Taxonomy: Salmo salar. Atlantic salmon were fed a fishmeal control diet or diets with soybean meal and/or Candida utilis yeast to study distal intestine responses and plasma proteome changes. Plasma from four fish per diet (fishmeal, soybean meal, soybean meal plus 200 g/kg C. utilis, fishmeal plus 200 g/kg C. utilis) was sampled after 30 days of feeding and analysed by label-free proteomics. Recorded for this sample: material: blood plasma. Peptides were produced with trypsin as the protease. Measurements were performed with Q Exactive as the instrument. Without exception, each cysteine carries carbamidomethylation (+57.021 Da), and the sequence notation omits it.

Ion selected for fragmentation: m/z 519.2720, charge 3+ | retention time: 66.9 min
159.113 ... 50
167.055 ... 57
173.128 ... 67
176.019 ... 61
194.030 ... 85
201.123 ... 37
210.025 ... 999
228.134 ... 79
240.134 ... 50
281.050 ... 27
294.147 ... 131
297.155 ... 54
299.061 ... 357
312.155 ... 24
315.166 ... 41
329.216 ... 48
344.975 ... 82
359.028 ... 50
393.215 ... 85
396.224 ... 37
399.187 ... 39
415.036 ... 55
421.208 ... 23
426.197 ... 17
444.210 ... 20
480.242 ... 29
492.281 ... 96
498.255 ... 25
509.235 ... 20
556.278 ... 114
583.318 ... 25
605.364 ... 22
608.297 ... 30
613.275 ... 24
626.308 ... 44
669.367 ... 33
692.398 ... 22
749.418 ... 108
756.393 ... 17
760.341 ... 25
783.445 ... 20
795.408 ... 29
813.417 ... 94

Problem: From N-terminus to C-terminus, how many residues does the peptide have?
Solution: 14 amino acid residues.

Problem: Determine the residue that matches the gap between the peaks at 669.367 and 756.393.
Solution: Taking the difference yields 87.026, in agreement with serine (S), residue mass 87.032.

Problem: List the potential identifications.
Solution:
- VQSVETVGSLYVM(+15.99)K: 0.99

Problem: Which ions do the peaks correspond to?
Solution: 228.134 b2; 294.147 y2; 297.155 b3-H2O; 315.166 b3; 329.216 y3-CH4SO; 393.215 y3; 396.224 b4-H2O; 421.208 int GSLY; 444.210 int QSVE; 492.281 y4-CH4SO; 556.278 y4; 605.364 y5-CH4SO; 626.308 b6-H2O; 669.367 y5; 692.398 y6-CH4SO; 749.418 y7-CH4SO; 756.393 y6; 795.408 y7-H2O; 813.417 y7

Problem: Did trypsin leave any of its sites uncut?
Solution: It has none.

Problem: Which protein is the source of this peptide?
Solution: Fibrinogen alpha chain (LOC106578169, A0A1S3N9Y0), residues 209 to 222.